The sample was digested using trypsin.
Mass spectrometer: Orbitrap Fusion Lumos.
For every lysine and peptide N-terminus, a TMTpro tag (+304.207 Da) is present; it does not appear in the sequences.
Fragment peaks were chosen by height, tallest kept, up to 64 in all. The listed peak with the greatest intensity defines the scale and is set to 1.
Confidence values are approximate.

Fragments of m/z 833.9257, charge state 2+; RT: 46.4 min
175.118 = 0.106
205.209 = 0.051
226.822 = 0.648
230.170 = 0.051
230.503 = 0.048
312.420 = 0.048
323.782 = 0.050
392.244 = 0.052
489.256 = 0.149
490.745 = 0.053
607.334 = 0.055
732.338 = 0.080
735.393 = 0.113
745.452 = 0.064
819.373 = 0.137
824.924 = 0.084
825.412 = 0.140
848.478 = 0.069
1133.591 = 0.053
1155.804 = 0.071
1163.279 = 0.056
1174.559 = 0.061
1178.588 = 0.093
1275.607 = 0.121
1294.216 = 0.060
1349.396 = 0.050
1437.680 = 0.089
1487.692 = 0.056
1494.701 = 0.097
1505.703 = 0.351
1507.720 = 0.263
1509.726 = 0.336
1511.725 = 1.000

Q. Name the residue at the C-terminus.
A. It is arginine (R).

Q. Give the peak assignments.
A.
175.118: y1
392.244: b1
489.256: y3
607.334: b3
732.338: y6
735.393: b4
819.373: y7
824.924: p-H2O++
825.412: p-NH3++
848.478: b5
1174.559: y10
1178.588: b9
1275.607: y11

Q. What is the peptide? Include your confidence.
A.
1) STNQLSGGEWQR | 0.99

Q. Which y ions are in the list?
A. y1, y3, y6, y7, y10 and y11.

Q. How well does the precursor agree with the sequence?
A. Against the calculated m/z of 833.9270, the error is -1.6 ppm.